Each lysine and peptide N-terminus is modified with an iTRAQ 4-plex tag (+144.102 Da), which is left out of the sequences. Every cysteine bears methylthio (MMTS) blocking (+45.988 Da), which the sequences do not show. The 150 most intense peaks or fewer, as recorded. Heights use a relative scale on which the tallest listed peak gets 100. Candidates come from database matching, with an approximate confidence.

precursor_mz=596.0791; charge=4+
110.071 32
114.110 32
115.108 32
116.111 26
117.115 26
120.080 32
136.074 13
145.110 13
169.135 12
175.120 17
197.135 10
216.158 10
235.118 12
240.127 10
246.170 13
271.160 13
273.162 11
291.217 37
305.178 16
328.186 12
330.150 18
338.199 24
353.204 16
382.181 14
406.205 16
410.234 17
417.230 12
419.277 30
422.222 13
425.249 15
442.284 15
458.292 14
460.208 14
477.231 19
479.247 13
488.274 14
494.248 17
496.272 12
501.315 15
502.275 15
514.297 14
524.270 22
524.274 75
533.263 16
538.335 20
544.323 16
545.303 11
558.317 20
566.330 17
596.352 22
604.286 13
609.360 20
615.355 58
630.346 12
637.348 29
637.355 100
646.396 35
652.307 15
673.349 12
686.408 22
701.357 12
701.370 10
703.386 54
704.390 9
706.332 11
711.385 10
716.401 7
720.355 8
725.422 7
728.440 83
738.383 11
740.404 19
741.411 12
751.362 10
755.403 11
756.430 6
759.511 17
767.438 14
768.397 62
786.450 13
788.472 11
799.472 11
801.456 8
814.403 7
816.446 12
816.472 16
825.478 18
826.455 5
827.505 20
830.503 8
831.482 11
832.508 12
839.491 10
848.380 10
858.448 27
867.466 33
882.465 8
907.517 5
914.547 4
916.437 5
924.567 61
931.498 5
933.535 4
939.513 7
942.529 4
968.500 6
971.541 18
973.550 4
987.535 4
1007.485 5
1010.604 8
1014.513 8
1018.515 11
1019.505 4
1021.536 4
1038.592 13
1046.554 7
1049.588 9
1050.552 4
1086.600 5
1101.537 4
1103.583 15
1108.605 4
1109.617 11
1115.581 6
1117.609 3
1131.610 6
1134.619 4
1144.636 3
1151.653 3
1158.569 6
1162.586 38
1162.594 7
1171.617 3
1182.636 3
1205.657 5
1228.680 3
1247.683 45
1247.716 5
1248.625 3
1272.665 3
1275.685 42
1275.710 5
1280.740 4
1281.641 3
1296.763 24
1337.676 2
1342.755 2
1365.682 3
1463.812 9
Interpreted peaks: {"175.120": "y1 +R", "544.323": "y5", "615.355": "y6 +A", "728.440": "y7 +L", "827.505": "y8 +V", "924.567": "y9 +P", "1038.592": "y10 +N", "353.204": "b2 +AH", "410.234": "b3 +G", "524.270": "b4 +N", "637.355": "b5 +L", "768.397": "b6 +M", "867.466": "b7 +V", "1014.513": "b8 +F", "1158.569": "b10 +SG", "751.362": "b6-NH3", "720.355": "b13-H2O++", "496.272": "a4", "609.360": "a5", "740.404": "a6", "110.071": "imm(H)", "120.080": "imm(F)", "145.110": "cleaved tag", "114.110": "reporter ion", "115.108": "reporter ion", "116.111": "reporter ion", "117.115": "reporter ion", "741.411": "a6 M+1"}
Leading candidate: AHGNLMVFSGNANPVLAAQVAR (secure)
Error: +13.3 ppm
Protein: Ribose-phosphate pyrophosphokinase (prs, A0A2W1K2L4)
Precursor neutral mass: 2380.287 Da
Stretches of unproven order: A1-H2, S9-G10, N11-A12, A18-A21

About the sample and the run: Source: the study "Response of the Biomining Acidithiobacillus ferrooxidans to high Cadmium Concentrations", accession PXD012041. Species of origin: Acidithiobacillus ferrooxidans ATCC 53993. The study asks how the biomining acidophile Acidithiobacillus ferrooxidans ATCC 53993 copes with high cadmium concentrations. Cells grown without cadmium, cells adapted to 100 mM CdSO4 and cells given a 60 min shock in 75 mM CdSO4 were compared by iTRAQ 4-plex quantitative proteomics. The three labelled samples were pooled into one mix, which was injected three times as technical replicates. Conditions of this sample: strain: ATCC 53993; material: cells; itraq mix: control (114), adapted to 100 mM CdSO4 (115), 60 min shock in 75 mM CdSO4 (116). Enzyme used for proteolysis: trypsin. Analysis was carried out on TripleTOF 5600.